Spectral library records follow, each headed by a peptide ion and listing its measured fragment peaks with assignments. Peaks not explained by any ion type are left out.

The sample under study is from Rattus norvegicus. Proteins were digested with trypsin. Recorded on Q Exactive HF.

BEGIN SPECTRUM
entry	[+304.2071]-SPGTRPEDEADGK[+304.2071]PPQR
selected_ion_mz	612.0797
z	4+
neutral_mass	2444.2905
#mz	Relative intensity	Ion
175.119	1827	y1
305.214	653	tag ion
392.247	905	b1
402.238	1126	b5^2
480.257	1143	y4-NH3
497.283	1713	y4
551.319	714	y7^2
586.840	739	y8^2
607.579	1099	precursor-H2O^4
637.319	641	b9^2
786.445	515	b5-NH3
821.925	1638	y12^2
986.606	10000	y6
1144.591	3185	b8
1301.715	1603	y9
1459.697	9510	b11
1921.031	1614	a13
1949.023	3374	b13
END SPECTRUM
Estimated confidence: 0.99

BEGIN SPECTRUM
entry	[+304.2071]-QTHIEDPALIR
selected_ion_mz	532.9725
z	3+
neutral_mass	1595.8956
#mz	Relative intensity	Ion
110.071	5386	immonium H
141.102	141	internal PA-CO
158.092	180	y1-NH3
169.097	352	internal PA
175.119	1170	y1
211.119	279	internal TH-CO
223.155	248	internal HI-CO
239.114	215	internal TH
251.150	148	internal HI
271.177	299	y2-NH3
282.181	518	internal PAL
284.124	121	internal DPA
288.203	155	y2
305.214	190	tag ion
384.260	184	y3-NH3
395.265	154	internal PALI
401.287	158	y3
405.278	164	a1
413.167	101	internal EDPA
433.273	1633	b1
472.324	255	y4
495.220	142	internal HIED
506.326	385	a2
516.310	844	b2-H2O
552.350	452	y5-NH3
569.377	10000	y5
643.384	4045	a3
653.369	591	b3-H2O
671.379	3071	b3
684.404	714	y6
756.468	224	a4
784.463	366	b4
795.434	303	y7-H2O
813.446	2310	y7
913.505	437	b5
926.530	1791	y8
1010.523	129	b6-H2O
1028.532	1290	b6
1063.589	626	y9
1125.586	287	b7
1164.638	402	y10
1196.622	378	b8
END SPECTRUM
Estimated confidence: 0.99

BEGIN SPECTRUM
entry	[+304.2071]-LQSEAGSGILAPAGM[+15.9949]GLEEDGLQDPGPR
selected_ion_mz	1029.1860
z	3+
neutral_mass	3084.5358
#mz	Relative intensity	Ion
141.102	310	internal AP-CO
169.097	338	internal AP
175.119	195	y1
226.119	539	internal PAG
305.214	312	tag ion
373.154	540	internal PAGM[+15.9949]
409.219	385	y4-NH3
418.299	898	b1
426.246	10000	y4
541.273	364	y5
543.260	259	internal PAGM[+15.9949]GL
546.357	1178	b2
633.390	471	b3
669.331	451	y6
734.436	206	a4
744.422	699	b4-H2O
762.432	2529	b4
815.459	330	b5-H2O
833.469	2788	b5
839.437	2100	y8
872.479	363	b6-H2O
890.490	2206	b6
954.463	865	y9
959.512	1186	b7-H2O
977.523	1471	b7
1016.533	2874	b8-H2O
1034.544	6606	b8
1083.507	1136	y10
1119.634	752	a9
1129.617	440	b9-H2O
1147.628	3572	b9
1212.549	1643	y11
1260.713	2942	b10
1303.758	270	a11
1325.632	319	y12
1331.750	2756	b11
1382.655	1339	y13
1522.715	589	y15-CH4SO
1586.709	382	y15
1593.751	219	y16-CH4SO
1690.803	2966	y17-CH4SO
1736.786	355	y17-H2O
1754.801	2998	y17
1761.842	551	y18-CH4SO
1825.833	426	y18
END SPECTRUM
Estimated confidence: 0.99

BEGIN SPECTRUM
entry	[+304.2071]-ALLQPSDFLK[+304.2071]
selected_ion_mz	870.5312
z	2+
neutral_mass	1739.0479
#mz	Relative intensity	Ion
120.081	2449	immonium F
226.119	974	internal QP
305.214	1344	tag ion
348.257	878	a1
376.252	3608	b1
451.320	3652	y1
461.341	577	a2
489.336	3979	b2
564.404	1306	y2
574.424	567	a3
602.420	4536	b3
702.484	1102	a4
711.473	2502	y3
730.479	6782	b4
826.500	734	y4
913.532	488	y5
992.577	424	y6-H2O
1010.585	10000	y6
1029.592	1500	b7
1120.634	667	y7-H2O
1121.619	1445	y7-NH3
1138.644	944	y7
1176.661	704	b8
1251.730	994	y8
1289.744	833	b9
1364.813	804	y9
1740.056	9097	precursor
END SPECTRUM
Estimated confidence: 0.99

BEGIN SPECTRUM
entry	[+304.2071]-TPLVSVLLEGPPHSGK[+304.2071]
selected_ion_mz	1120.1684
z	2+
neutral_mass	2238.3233
#mz	Relative intensity	Ion
211.144	180	internal PL
305.214	668	tag ion
310.212	198	internal PLV
378.267	798	a1
397.245	218	internal PLVS
406.262	5820	b1
451.319	403	y1
508.341	1113	y2
588.404	566	a3
595.373	1754	y3
609.396	321	internal PLVSVL
616.398	2017	b3
687.472	468	a4
715.467	2651	b4
732.432	1175	y4
784.488	573	b5-H2O
802.499	1626	b5
829.485	1656	y5
873.572	315	a6
883.556	1270	b6-H2O
901.567	1946	b6
908.532	410	y6-H2O
926.537	5059	y6
965.547	356	y7-H2O
983.558	6465	y7
1014.651	2825	b7
1094.590	880	y8-H2O
1112.601	2092	y8
1127.735	1624	b8
1225.685	2162	y9
1256.778	1710	b9
1313.799	1267	b10
1338.769	2102	y10
1437.837	737	y11
1506.859	215	y12-H2O
1524.870	2299	y12
1616.968	378	a13
1623.939	839	y13
1644.964	476	b13
1731.994	446	b14
1816.065	216	y15-H2O
1834.074	3528	y15
2239.329	10000	precursor
END SPECTRUM
Estimated confidence: 0.99